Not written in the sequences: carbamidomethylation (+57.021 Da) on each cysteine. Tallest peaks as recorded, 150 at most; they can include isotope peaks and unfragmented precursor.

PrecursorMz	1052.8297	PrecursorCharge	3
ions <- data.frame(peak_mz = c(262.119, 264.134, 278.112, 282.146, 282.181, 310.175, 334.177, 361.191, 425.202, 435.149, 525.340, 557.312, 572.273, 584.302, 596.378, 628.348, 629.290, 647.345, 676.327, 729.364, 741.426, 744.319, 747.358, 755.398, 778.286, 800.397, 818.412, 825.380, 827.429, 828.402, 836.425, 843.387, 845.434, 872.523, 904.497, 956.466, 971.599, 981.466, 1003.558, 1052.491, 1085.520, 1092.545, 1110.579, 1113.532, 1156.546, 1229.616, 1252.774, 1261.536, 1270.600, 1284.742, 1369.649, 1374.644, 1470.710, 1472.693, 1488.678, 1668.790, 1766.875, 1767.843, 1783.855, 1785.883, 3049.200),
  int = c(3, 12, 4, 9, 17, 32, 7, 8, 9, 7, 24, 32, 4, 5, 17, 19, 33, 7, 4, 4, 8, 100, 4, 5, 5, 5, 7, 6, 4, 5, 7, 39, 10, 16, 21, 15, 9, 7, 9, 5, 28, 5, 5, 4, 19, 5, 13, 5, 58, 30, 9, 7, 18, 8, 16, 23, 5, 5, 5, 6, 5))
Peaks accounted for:
- 262.119: int(NF)
- 278.112: int(YN)
- 310.175: y2
- 334.177: b3
- 425.202: y3
- 435.149: int(N[Deamidated]GFD)
- 572.273: y4
- 584.302: int(PTTVNA)
- 629.290: y5
- 676.327: b7-H2O
- 744.319: y6
- 747.358: b8-H2O
- 818.412: b9-H2O
- 825.380: y7-H2O
- 836.425: b9
- 843.387: y7
- 956.466: y8
- 981.466: b10-H2O
- 1085.520: y9
- 1113.532: b11
- 1156.546: y10
- 1270.600: y11
- 1369.649: y12
- 1374.644: b13
- 1470.710: y13
- 1488.678: b14
- 1668.790: y15
Proposed sequence: IGYTGTTAAYNNFNPTTVNAELVN[Deamidated]GFDYK, probability 99%
Modifications: deamidation on N24
Chemical formula: C142H206N34O48
Calculated mass: 3155.4724 Da
Precursor mass error: -1.6 ppm
Matched intensity: 58%
Bonds covered: 17 of 28
Protein: TonB-dependent siderophore receptor (Fjoh_4221, A5FC34)
Measured neutral mass: 3155.467 Da

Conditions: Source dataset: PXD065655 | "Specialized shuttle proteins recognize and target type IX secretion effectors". The specimen is from Flavobacterium johnsoniae. Sample details: strain: CJ1827 (streptomycin-resistant derivative of ATCC 17061); material: cell lysate; medium: Casitone Yeast Extract (CYE); extract: anti-GFP co-immunoprecipitation after DSSO cross-linking. Protein cleavage by trypsin. Analysis was carried out on Q Exactive Plus. Charge deconvolution was applied to those fragments whose charge was readable.